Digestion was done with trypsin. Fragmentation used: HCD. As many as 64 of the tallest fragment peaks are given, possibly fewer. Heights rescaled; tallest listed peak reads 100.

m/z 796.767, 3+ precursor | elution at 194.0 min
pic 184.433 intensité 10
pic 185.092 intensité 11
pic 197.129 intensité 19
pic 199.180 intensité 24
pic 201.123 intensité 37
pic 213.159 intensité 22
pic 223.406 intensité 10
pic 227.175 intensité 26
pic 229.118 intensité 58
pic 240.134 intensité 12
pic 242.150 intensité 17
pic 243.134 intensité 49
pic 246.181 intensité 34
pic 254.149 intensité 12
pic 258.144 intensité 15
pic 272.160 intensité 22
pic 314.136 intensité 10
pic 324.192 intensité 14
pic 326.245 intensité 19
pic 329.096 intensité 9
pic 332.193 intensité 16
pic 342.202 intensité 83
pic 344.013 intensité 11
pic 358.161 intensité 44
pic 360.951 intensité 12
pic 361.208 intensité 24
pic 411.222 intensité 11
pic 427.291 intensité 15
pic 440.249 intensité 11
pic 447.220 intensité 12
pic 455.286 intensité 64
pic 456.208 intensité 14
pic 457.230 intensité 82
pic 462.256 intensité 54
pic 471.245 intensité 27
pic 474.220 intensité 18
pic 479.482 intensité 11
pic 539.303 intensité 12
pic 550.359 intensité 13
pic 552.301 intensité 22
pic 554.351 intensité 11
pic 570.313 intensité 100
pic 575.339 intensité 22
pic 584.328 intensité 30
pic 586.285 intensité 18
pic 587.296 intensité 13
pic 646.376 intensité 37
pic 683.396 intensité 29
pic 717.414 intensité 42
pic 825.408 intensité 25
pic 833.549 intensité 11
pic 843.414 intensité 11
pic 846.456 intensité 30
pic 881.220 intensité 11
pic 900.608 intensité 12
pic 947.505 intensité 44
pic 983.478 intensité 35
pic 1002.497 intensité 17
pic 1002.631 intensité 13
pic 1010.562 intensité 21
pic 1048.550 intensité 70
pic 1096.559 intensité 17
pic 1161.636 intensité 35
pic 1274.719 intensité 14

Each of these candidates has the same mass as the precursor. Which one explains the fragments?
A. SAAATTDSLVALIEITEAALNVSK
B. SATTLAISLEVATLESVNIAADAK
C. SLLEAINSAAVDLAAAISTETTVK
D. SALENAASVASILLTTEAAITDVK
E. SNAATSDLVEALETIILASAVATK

Candidate D. b and y ions matched in the spectrum: 0 for A, 0 for B, 2 for C, 14 for D and 1 for E.

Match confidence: 98%
Peak labels:
- y2, 246.181
- y3, 361.208
- y4, 462.256
- y5, 575.339
- y6, 646.376
- y7, 717.414
- y8, 846.456
- y9, 947.505
- y10, 1048.550
- y11, 1161.636
- y12, 1274.719
- b3, 272.160
- b6, 586.285
- b9, 843.414
- b3-H2O, 254.149
- b9-H2O, 825.408
- b11-H2O, 983.478
- b12-H2O, 1096.559
- int ASV-H2O, 240.134
- int ASV, 258.144
- int SILL, 427.291